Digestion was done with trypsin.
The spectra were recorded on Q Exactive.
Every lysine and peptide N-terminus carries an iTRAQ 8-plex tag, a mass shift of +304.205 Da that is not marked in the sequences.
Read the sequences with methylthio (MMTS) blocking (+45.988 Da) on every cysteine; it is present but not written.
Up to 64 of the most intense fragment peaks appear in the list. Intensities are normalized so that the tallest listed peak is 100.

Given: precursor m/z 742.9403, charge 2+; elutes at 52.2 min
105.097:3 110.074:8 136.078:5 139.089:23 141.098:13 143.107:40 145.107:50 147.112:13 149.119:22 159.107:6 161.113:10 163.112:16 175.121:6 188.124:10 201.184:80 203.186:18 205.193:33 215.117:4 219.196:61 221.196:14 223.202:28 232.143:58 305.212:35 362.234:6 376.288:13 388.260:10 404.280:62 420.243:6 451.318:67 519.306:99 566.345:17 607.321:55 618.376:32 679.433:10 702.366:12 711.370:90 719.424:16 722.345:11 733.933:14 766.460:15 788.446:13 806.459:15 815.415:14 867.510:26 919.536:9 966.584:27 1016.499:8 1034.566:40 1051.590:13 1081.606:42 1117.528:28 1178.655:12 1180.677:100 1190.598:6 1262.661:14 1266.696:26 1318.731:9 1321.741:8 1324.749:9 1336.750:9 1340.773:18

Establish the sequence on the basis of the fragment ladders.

Neutral precursor mass: 1483.866 Da, from m/z 742.9403 at charge 2+.

y series, C-terminal residue first, counted from water plus a proton (19.018):
y1 451.318: +432.300 = K(+304.21)
y2 566.345: +115.027 = D
y3 679.433: +113.088 = L/I
y4 766.460: +87.027 = S
y5 867.510: +101.050 = T
y6 966.584: +99.074 = V
y7 1081.606: +115.022 = D
Step from the last y ion to MH+: 403.27 = V with the terminal +304.21

b series from the N-terminal end, starting value H+ (1.007):
b1 404.280: +403.273 = V with the terminal +304.21
b2 519.306: +115.026 = D
b3 618.376: +99.070 = V
b4 719.424: +101.048 = T
b5 806.459: +87.035 = S
b6 919.536: +113.077 = L/I
b7 1034.566: +115.030 = D
Gap from the last b ion to MH+ - H2O: 432.30 = K(+304.21)

We match the spectrum to VDVTSIDK, calculated mass 1483.871 Da. The masses do not tell L from I, so that choice is not read from the ladders.

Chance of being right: 99%
Interpreted peaks: y1 +K = 451.318 | y2 +D = 566.345 | y3 +I = 679.433 | y4 +S = 766.460 | y5 +T = 867.510 | y6 +V = 966.584 | y7 +D = 1081.606 | b1 +V = 404.280 | b2 +D = 519.306 | b3 +V = 618.376 | b4 +T = 719.424 | b5 +S = 806.459 | b6 +I = 919.536 | b7 +D = 1034.566 | b5-H2O = 788.446 | a1 = 376.288 | precursor-H2O++ = 733.933 | cleaved tag = 305.212